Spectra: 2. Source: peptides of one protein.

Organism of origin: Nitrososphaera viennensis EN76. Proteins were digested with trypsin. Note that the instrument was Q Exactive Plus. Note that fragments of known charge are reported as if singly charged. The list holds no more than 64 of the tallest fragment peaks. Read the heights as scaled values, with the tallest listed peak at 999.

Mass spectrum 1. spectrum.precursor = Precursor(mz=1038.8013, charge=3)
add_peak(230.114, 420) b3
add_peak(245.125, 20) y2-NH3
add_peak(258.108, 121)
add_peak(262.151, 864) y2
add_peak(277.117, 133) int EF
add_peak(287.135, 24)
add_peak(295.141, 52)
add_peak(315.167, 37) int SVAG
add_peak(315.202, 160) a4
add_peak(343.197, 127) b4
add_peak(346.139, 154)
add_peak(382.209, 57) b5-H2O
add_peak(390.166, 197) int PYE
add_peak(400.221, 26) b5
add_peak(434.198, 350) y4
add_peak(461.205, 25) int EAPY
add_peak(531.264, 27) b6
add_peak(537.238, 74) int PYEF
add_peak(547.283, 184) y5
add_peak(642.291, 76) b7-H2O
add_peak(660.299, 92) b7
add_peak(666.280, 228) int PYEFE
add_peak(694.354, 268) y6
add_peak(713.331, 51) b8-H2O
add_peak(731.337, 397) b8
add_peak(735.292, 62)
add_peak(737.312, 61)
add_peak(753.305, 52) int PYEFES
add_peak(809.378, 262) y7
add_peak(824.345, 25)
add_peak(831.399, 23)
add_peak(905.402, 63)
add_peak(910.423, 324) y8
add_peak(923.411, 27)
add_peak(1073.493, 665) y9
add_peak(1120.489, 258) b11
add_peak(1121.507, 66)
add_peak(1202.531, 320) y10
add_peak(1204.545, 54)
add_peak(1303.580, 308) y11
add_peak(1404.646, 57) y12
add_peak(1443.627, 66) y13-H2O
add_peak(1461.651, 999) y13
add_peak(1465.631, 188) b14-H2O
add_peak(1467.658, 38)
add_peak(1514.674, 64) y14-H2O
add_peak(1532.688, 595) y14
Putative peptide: TGAIGMEAPYEFESVAGTTEYTDFLGDSR (high)

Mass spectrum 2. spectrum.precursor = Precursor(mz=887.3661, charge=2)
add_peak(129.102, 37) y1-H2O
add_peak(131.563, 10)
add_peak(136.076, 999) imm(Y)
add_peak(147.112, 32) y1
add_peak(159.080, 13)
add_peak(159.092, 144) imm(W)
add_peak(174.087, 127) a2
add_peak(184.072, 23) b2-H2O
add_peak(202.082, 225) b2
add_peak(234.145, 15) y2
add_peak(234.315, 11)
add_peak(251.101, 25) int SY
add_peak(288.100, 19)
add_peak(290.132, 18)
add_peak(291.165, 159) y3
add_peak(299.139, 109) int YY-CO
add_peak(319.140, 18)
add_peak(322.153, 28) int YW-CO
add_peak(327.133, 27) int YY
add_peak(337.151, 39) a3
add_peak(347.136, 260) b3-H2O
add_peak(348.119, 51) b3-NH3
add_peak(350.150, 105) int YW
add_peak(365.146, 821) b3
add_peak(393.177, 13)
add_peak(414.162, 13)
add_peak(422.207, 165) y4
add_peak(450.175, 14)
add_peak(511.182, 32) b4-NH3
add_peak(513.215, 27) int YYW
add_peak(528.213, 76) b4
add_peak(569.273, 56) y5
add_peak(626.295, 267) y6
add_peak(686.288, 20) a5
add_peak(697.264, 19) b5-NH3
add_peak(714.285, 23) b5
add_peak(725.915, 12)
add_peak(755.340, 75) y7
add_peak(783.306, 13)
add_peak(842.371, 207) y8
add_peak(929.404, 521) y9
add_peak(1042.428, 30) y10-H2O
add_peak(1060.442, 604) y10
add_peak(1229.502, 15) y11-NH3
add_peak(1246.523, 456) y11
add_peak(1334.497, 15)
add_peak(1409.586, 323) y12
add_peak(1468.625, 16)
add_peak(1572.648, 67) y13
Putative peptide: NSYYWMSSEGFMGSK (high)

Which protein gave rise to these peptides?
Putative myo-inositol-1-phosphate synthase (NVIE_008100, A0A060HP99).

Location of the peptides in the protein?
TGAIGMEAPYEFESVAGTTEYTDFLGDSR (232-260), NSYYWMSSEGFMGSK (261-275).

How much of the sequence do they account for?
Out of 340 residues, 44; that is 13%.